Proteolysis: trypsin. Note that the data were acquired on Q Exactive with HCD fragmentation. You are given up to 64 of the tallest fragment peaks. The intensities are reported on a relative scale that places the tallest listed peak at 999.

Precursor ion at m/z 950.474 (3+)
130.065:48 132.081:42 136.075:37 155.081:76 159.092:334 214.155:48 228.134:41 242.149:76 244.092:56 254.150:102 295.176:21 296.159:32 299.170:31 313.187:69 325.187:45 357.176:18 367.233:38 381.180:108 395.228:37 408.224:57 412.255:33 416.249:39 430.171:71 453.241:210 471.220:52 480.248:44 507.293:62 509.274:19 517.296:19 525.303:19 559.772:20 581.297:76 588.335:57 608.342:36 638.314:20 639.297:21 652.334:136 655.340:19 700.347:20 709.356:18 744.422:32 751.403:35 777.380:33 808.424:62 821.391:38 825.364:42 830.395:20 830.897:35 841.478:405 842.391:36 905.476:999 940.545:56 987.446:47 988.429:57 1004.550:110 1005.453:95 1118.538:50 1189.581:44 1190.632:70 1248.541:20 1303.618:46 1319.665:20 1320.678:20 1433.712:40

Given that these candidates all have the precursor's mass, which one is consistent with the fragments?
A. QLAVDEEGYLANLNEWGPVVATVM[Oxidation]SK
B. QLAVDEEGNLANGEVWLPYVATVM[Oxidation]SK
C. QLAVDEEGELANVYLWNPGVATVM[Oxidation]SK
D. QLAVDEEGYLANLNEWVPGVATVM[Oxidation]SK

D - QLAVDEEGYLANLNEWVPGVATVM[Oxidation]SK.

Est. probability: 99%
Interpreted peaks: {"Y immonium": 136.075, "internal PG": 155.081, "W immonium": 159.092, "a2": 214.155, "internal NL": 228.134, "b2": 242.149, "internal NE": 244.092, "internal VPG": 254.150, "b3-H2O": 295.176, "b3-NH3": 296.159, "internal LAN": 299.170, "b3": 313.187, "internal PGVA": 325.187, "internal LNE": 357.176, "y3": 381.180, "b4-NH3": 395.228, "b4": 412.255, "y4-CH4SO": 416.249, "internal NEW": 430.171, "y9++": 453.241, "internal NLNE": 471.220, "y4": 480.248, "b5-H2O": 509.274, "y5-CH4SO": 517.296, "internal PGVATV": 525.303, "y5": 581.297, "y6-CH4SO": 588.335, "b6-H2O": 638.314, "b6-NH3": 639.297, "y6": 652.334, "y8-CH4SO": 744.422, "y7": 751.403, "y8": 808.424, "b8-NH3": 825.364, "y9-CH4SO": 841.478, "b8": 842.391, "y9": 905.476, "y10-CH4SO": 940.545, "b9-H2O": 987.446, "b9-NH3": 988.429, "y10": 1004.550, "b9": 1005.453, "b10": 1118.538, "b11": 1189.581, "y11": 1190.632, "b12": 1303.618, "y12": 1319.665, "y12 isotope": 1320.678, "y13": 1433.712}